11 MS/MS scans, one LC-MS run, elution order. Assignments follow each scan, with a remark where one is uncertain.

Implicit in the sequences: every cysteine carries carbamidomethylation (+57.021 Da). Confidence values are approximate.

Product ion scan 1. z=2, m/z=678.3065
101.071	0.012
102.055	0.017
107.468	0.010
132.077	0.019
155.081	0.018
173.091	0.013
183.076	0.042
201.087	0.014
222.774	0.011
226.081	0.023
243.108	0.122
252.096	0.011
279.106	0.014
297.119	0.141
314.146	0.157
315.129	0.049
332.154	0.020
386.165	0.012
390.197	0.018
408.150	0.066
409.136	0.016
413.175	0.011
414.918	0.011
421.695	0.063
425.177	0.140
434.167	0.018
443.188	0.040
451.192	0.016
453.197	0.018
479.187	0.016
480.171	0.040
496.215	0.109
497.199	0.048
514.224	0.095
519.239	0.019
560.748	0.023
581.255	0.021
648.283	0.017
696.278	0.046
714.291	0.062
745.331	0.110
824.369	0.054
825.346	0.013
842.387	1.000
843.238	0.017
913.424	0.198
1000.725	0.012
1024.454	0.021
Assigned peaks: 101.071 immonium Q, 102.055 a(1), 173.091 a(2), 183.076 b(2)-H2O, 201.087 b(2), 243.108 internal NQ, 297.119 b(3)-H2O, 314.146 internal ANQ, 315.129 b(3), 390.197 y(3), 421.695 y(7)^2+, 425.177 b(4)-H2O, 443.188 b(4), 453.197 internal PPEE, 496.215 b(5)-H2O, 497.199 b(5)-NH3, 514.224 b(5), 519.239 y(4), 581.255 internal PPEEQ, 648.283 y(5), 696.278 internal PPEEQD, 745.331 y(6), 824.369 y(7)-H2O, 842.387 y(7), 913.424 y(8), 1024.454 y(9)-NH3
Peptide matches:
1. EANQAPPEEQDK (99%)
Precursor error: -1.2 ppm; Protein's organism: Homo sapiens

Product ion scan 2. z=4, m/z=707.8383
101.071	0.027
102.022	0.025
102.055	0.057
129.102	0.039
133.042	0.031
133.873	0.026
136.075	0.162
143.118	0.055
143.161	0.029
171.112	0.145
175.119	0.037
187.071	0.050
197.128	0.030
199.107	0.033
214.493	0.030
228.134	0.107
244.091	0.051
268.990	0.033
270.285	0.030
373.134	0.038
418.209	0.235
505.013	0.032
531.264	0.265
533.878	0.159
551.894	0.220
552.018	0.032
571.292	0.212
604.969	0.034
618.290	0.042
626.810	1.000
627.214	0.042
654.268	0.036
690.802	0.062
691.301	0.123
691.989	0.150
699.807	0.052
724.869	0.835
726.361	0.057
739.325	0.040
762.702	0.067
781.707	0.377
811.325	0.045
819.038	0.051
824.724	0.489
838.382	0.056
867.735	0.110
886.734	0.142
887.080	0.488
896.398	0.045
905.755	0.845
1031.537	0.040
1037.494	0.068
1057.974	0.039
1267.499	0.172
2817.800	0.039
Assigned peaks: 101.071 immonium Q, 102.055 immonium E, 143.118 a(2), 171.112 b(2), 175.119 y(1), 187.071 internal GE, 197.128 internal PV, 228.134 b(3), 244.091 internal GGE, 373.134 internal GGEE, 418.209 y(14)^3+, 571.292 y(7), 618.290 y(14)-NH3^2+, 626.810 y(14)^2+, 690.802 b(14)^2+, 724.869 y(16)^2+, 739.325 b(15)^2+, 762.702 y(24)^3+, 781.707 y(25)^3+, 824.724 y(26)^3+, 867.735 y(27)^3+, 886.734 y(28)^3+, 905.755 y(29)^3+
Peptide matches:
1. IGGEEGGRPPEADDPVPGGQARN[+0.9840]GAGGGPR (85%)
Precursor error: +0.3 ppm; Protein's organism: Homo sapiens

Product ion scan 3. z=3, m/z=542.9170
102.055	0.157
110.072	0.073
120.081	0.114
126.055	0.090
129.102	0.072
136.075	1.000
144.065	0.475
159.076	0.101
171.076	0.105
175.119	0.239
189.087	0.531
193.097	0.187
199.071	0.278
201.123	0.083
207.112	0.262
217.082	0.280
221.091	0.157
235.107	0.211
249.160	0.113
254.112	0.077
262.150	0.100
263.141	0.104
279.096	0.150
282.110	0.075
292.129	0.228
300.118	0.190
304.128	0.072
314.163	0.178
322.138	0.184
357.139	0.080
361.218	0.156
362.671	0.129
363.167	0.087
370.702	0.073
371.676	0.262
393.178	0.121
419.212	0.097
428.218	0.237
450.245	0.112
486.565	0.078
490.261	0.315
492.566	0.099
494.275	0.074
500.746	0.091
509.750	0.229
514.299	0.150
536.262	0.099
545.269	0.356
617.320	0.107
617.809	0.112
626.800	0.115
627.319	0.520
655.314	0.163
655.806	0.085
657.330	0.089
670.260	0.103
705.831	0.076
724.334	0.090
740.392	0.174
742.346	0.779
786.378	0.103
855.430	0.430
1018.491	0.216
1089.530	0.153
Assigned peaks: 102.055 immonium E, 110.072 immonium H, 136.075 immonium Y, 159.076 internal TG, 175.119 y(1), 189.087 a(2), 193.097 internal GY-CO, 199.071 b(2)-H2O, 207.112 internal YA-CO, 217.082 b(2), 221.091 internal GY, 235.107 internal YA, 262.150 y(2), 292.129 internal GYA, 300.118 b(3)-H2O, 304.128 internal TGY-H2O, 314.163 y(5)^2+, 322.138 internal TGY, 357.139 b(4)-H2O, 361.218 y(3), 362.671 y(6)-H2O^2+, 363.167 y(6)-NH3^2+, 371.676 y(6)^2+, 393.178 internal TGYA, 419.212 y(7)-H2O^2+, 428.218 y(7)^2+, 490.261 y(4), 500.746 y(8)-H2O^2+, 509.750 y(8)^2+, 536.262 y(9)-H2O^2+, 545.269 y(9)^2+, 626.800 y(10)^2+, 627.319 y(5), 655.314 y(11)^2+, 705.831 y(12)^2+, 724.334 y(6)-H2O, 742.346 y(6), 855.430 y(7), 1018.491 y(8), 1089.530 y(9)
Peptide matches:
1. DTTGYAYLN[+0.9840]HEVSR (99%)
Precursor error: -1.8 ppm; Protein's organism: Homo sapiens

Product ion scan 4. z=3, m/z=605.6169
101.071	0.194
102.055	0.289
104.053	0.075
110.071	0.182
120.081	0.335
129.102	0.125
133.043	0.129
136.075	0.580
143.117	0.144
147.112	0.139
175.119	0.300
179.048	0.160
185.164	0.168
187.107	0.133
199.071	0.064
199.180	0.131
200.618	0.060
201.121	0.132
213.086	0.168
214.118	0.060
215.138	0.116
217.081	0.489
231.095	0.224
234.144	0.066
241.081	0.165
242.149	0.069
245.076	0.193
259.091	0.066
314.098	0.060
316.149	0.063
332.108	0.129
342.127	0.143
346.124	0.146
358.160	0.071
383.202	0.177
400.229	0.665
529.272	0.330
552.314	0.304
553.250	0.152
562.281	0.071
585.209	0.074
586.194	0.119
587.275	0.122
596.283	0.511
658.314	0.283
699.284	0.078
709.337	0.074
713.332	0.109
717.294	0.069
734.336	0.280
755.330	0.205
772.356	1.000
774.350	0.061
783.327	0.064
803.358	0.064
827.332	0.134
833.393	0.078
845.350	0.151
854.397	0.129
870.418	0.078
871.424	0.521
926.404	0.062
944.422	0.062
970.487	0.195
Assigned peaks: 101.071 immonium Q, 102.055 a(1), 175.119 y(1), 199.071 internal TN[+0.9840]-H2O, 200.618 y(3)^2+, 214.118 internal VN, 217.081 internal TN[+0.9840], 231.095 a(2), 241.081 b(2)-H2O, 242.149 internal IQ, 245.076 internal N[+0.9840]E, 259.091 b(2), 342.127 b(3)-H2O, 346.124 internal ETN[+0.9840], 358.160 internal N[+0.9840]EI, 383.202 y(3)-NH3, 400.229 y(3), 529.272 y(4), 586.194 b(5)-H2O, 658.314 y(5), 699.284 b(6)-H2O, 717.294 b(6), 755.330 y(6)-NH3, 772.356 y(6), 827.332 b(7)-H2O, 845.350 b(7), 854.397 y(7)-NH3, 871.424 y(7), 926.404 b(8)-H2O, 944.422 b(8), 970.487 y(8)
Peptide matches:
1. EETN[+0.9840]EIQVVNEEPQR (95%)
Precursor error: -2.3 ppm; Protein's organism: Homo sapiens

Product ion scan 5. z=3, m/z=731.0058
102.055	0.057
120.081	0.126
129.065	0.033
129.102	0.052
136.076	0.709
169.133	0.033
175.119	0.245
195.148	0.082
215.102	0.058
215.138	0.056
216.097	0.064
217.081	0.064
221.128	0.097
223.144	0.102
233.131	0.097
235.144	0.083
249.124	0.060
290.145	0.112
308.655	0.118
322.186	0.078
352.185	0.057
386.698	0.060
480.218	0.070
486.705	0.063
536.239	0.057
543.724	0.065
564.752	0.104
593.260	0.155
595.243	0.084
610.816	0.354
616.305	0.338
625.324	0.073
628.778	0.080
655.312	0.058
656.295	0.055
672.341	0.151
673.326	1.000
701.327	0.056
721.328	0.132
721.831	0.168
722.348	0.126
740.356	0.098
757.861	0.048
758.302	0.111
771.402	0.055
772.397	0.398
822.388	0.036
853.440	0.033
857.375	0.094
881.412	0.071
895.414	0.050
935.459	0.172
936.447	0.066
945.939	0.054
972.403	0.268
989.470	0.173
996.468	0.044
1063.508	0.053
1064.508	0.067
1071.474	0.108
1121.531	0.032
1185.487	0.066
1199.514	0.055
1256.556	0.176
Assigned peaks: 102.055 immonium E, 129.065 internal GA, 136.076 immonium Y, 175.119 y(1), 215.102 internal VD, 216.097 a(2), 290.145 y(2), 308.655 y(5)^2+, 386.698 y(7)^2+, 480.218 b(4), 486.705 b(8)^2+, 536.239 b(9)^2+, 564.752 b(10)^2+, 593.260 b(11)^2+, 595.243 b(5), 616.305 y(5), 628.778 b(12)^2+, 655.312 y(6)-H2O, 656.295 y(6)-NH3, 673.326 y(6), 758.302 b(6), 772.397 y(7), 857.375 b(7), 935.459 y(8), 972.403 b(8), 989.470 y(9)-NH3, 1063.508 y(10), 1064.508 y(10) isotope, 1071.474 b(9), 1256.556 b(12)
Peptide matches:
1. NEHVDYVDVGGAYVGPTQN[+0.9840]R (95%)
Precursor error: -1.0 ppm; Protein's organism: Homo sapiens

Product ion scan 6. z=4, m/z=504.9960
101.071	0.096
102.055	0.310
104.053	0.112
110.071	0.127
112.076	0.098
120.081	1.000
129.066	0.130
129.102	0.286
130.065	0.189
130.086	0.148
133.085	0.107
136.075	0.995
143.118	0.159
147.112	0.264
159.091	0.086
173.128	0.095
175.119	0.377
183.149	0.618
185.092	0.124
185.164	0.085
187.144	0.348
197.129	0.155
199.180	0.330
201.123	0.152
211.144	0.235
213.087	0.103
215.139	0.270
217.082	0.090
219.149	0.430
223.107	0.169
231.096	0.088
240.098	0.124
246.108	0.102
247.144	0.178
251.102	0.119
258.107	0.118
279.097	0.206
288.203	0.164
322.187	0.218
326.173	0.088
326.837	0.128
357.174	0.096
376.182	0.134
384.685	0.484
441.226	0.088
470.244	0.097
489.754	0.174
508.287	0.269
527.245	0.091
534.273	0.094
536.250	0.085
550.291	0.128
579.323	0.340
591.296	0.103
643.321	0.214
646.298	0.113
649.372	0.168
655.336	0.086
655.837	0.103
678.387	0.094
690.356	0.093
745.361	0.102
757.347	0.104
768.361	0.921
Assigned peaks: 101.071 immonium Q, 102.055 immonium E, 110.071 immonium H, 120.081 immonium F, 129.102 y(1)-H2O, 130.086 y(1)-NH3, 136.075 immonium Y, 147.112 y(1), 219.149 a(2), 247.144 b(2), 326.173 internal DPL, 326.837 y(9)^3+, 357.174 internal VEQ, 376.182 b(3), 384.685 y(7)^2+, 441.226 y(8)^2+, 489.754 y(9)^2+, 768.361 y(7)
Peptide matches:
1. FVEQLGSYDPLPNSHGEK (90%)
Precursor error: -2.0 ppm; Protein's organism: Homo sapiens

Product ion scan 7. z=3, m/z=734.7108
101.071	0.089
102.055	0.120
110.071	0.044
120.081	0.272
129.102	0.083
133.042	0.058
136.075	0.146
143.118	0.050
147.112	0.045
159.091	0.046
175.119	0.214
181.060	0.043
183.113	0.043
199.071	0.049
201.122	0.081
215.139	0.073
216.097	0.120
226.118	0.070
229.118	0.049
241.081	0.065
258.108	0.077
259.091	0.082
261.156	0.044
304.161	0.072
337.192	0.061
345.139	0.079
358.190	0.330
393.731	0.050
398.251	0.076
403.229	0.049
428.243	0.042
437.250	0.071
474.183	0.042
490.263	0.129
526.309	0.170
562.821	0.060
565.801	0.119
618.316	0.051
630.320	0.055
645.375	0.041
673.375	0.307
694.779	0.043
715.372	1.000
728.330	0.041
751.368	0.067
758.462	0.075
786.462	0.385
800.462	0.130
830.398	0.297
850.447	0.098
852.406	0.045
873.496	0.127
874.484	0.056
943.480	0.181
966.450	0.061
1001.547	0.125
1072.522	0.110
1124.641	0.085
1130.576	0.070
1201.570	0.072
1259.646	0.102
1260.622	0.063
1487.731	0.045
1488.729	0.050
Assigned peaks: 101.071 immonium Q, 102.055 immonium E, 120.081 immonium F, 175.119 y(1), 183.113 internal LS-H2O, 201.122 internal LS, 216.097 internal SQ, 226.118 internal PQ, 229.118 internal LD, 241.081 internal EE-H2O, 258.108 internal QE, 259.091 internal EE, 304.161 y(2), 337.192 b(5)^2+, 345.139 internal SQE, 358.190 y(6)^2+, 393.731 b(6)^2+, 398.251 b(3), 403.229 y(3), 428.243 b(7)-H2O^2+, 437.250 b(7)^2+, 474.183 internal SQEE, 490.263 y(4), 526.309 b(4), 565.801 b(9)^2+, 618.316 y(5), 630.320 b(10)^2+, 673.375 b(5), 715.372 y(6), 758.462 a(6), 786.462 b(6), 830.398 y(7), 873.496 b(7), 943.480 y(8), 1001.547 b(8), 1072.522 y(9), 1130.576 b(9), 1201.570 y(10), 1259.646 b(10), 1487.731 b(12), 1488.729 b(12) isotope
Peptide matches:
1. RIQQFLSQEELDPQSVER (99%)
Precursor error: +1.3 ppm; Protein's organism: Homo sapiens

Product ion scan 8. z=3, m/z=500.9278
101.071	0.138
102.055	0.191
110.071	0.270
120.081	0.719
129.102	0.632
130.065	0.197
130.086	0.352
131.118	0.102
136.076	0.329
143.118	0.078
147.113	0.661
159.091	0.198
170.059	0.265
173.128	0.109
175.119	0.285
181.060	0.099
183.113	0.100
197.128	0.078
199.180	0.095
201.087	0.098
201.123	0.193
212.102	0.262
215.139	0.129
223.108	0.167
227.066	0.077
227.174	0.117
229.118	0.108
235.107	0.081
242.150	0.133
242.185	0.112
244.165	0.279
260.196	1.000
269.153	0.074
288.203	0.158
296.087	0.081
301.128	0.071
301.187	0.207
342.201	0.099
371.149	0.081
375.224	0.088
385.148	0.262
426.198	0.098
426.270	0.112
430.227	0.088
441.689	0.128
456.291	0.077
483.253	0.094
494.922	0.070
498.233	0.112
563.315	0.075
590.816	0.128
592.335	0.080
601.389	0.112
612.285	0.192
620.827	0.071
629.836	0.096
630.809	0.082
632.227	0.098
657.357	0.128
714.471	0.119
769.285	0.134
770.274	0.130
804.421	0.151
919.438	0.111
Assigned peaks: 101.071 a(1), 102.055 immonium E, 110.071 immonium H, 129.102 y(1)-H2O, 130.086 y(1)-NH3, 136.076 immonium Y, 147.113 y(1), 199.180 internal IL-CO, 201.123 internal LD-CO, 227.066 b(2)-NH3, 227.174 internal IL, 229.118 internal LD, 242.185 y(2)-H2O, 260.196 y(2), 301.128 internal YH, 342.201 internal LLD, 375.224 y(3), 385.148 b(6)-H2O^2+, 426.270 y(7)^2+, 441.689 b(7)-H2O^2+, 494.922 parent-H2O^3+, 498.233 b(8)-H2O^2+, 563.315 y(9)-H2O^2+, 601.389 y(5), 612.285 b(10)-H2O^2+, 620.827 y(10)-NH3^2+, 632.227 b(5)-H2O, 714.471 y(6), 769.285 b(6)-H2O, 770.274 b(6)-NH3
Peptide matches:
1. QN[+0.9840]NEYHILLDIK (45%)
2. QNN[+0.9840]EYHILLDIK (45%)
3. Q[+0.9840]NNEYHILLDIK (5%)
The peaks do not settle the modification site.
Protein's organism: Homo sapiens

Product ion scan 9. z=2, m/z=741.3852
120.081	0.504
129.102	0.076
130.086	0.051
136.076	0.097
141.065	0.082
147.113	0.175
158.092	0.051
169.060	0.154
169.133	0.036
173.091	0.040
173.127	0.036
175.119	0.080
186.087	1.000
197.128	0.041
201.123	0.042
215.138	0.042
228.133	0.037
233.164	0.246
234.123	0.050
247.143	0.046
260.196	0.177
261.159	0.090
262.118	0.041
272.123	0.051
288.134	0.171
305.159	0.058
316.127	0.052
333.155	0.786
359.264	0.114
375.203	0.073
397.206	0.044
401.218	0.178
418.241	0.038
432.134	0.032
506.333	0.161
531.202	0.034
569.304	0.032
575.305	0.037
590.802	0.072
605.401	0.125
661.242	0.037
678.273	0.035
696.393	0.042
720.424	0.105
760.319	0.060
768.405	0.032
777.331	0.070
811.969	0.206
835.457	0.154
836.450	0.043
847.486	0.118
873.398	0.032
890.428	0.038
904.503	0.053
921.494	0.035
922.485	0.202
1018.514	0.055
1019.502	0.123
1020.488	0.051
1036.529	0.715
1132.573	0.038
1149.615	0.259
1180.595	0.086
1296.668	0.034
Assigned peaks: 120.081 immonium F, 129.102 y(1)-H2O, 130.086 y(1)-NH3, 147.113 y(1), 158.092 a(2), 169.060 b(2)-NH3, 186.087 b(2), 228.133 internal LN, 233.164 internal FL-CO, 234.123 internal NF-CO, 247.143 internal VF, 260.196 y(2), 261.159 internal FL, 262.118 internal NF, 305.159 a(3), 316.127 b(3)-NH3, 333.155 b(3), 359.264 y(3), 375.203 internal NFL, 432.134 internal NSN[+0.9840]D, 506.333 y(4), 575.305 y(10)^2+, 605.401 y(5), 720.424 y(6), 835.457 y(7), 922.485 y(8), 1018.514 y(9)-H2O, 1019.502 y(9)-NH3, 1036.529 y(9), 1149.615 y(10)
Peptide matches:
1. ANFLNSN[+0.9840]DVFVLK (99%)
Precursor error: -0.2 ppm; Protein's organism: Homo sapiens

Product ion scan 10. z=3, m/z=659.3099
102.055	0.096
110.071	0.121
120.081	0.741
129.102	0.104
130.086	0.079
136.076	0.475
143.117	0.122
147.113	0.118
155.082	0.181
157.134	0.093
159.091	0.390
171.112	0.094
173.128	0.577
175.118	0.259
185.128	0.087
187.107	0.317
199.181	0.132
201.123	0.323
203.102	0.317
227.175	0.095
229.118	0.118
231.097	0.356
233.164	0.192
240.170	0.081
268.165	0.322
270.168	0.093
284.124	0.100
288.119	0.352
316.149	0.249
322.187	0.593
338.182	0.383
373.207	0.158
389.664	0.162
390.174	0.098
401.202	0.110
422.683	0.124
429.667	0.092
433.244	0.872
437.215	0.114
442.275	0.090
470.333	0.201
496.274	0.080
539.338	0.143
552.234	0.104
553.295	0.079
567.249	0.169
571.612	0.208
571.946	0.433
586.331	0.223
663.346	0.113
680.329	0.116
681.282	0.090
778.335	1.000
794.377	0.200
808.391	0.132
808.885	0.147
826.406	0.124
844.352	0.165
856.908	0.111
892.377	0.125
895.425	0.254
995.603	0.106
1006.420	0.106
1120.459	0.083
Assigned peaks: 102.055 immonium E, 120.081 immonium F, 159.091 immonium W, 175.118 y(1), 203.102 a(2), 231.097 b(2), 288.119 b(3), 322.187 y(2), 373.207 a(4), 401.202 b(4), 437.215 y(3), 496.274 b(5)-H2O, 552.234 y(4), 553.295 b(6)-H2O, 681.282 y(5), 778.335 y(6), 892.377 y(7), 1006.420 y(8), 1120.459 y(9)
Peptide matches:
1. TEGLLGVWNNNPEDDFR (99%)
Precursor error: +0.4 ppm; Protein's organism: Homo sapiens

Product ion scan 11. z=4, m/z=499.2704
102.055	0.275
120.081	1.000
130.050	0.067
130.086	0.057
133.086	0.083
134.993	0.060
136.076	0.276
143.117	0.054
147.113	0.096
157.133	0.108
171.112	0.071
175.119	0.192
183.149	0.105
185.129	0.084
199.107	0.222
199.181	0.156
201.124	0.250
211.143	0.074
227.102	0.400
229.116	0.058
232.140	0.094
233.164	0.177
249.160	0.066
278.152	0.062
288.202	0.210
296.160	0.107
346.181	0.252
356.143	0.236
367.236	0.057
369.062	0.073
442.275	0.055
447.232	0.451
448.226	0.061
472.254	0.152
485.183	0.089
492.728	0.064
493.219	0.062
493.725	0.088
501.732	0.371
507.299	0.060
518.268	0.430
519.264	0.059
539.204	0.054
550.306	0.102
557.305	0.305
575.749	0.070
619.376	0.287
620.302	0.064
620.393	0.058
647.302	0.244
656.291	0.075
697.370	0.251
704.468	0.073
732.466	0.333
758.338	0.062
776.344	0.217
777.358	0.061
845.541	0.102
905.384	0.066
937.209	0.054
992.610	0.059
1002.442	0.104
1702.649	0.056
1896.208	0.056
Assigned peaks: 102.055 immonium E, 120.081 immonium F, 171.112 internal PT-CO, 175.119 y(1), 183.149 a(2), 199.107 internal PT, 211.143 b(2), 227.102 internal PE, 232.140 y(2), 296.160 internal PPT, 346.181 y(3), 356.143 internal PEE, 447.232 y(4), 485.183 internal PEEE, 492.728 y(9)-H2O^2+, 493.219 y(9)-NH3^2+, 501.732 y(9)^2+, 518.268 y(5), 619.376 b(6), 647.302 y(6), 704.468 a(7), 732.466 b(7), 758.338 y(7)-H2O, 776.344 y(7), 845.541 b(8), 905.384 y(8), 992.610 b(9), 1002.442 y(9)
Peptide matches:
1. LPPTPLLLFPEEEATNGR (99%)
Precursor error: +0.2 ppm; Protein's organism: Homo sapiens

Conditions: Taxonomy: Homo sapiens. Conditions of this sample: material: colorectal tissue, microdissected cells (FFPE); clinical group: normal mucosa. Digestion: trypsin. Fragmentation used: HCD.